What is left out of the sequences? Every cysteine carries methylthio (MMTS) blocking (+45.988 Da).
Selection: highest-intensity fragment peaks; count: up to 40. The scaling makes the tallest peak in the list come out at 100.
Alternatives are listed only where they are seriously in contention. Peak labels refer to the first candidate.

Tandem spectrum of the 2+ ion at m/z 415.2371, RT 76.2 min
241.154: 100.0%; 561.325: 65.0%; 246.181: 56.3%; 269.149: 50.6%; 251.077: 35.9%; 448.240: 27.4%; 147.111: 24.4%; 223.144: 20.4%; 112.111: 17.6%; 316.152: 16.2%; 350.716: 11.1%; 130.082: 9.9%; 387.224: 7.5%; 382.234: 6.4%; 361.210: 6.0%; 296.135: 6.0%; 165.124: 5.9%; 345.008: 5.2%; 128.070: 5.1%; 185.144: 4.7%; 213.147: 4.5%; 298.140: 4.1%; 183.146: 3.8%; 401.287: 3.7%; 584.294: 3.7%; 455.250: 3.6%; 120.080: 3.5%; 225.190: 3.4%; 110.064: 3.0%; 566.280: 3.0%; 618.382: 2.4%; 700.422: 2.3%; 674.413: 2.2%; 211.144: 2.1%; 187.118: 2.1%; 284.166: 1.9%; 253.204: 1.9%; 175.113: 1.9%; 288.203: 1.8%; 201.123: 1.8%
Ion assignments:
mz,ion
241.154,a2+
561.325,y5+
246.181,y2+
269.149,b2+
448.240,y4+
147.111,y1+
316.152,internal LSD
382.234,b3+
361.210,y3+
128.070,a1+
298.140,internal LSD-H2O
584.294,b5+
566.280,b5-H2O+
674.413,y6+
201.123,internal LS
Plausible peptides:
#1 (+26)-ELLSDVK - 0.85
#2 other - 0.15
Explained intensity: 69%
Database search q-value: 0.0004
Source protein: Saposin B-type domain-containing protein (HPBE_LOCUS24235, A0A183GNG6)
Position in protein: 33-39
Precursor neutral mass: 828.460 Da
Order taken from the database: none

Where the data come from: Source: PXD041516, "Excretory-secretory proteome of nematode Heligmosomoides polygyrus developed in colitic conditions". The sample comes from Heligmosomoides polygyrus bakeri. The study compares the excretory-secretory proteins of Heligmosomoides polygyrus bakeri fourth-stage larvae, males and females, that developed in mice with dextran sulphate sodium-induced colitis or in untreated control mice. Larvae were collected six days after infection, cultured by sex, and their secreted proteins identified by LC-MS/MS. Enzyme: trypsin. The measurements were made on LTQ Orbitrap Elite.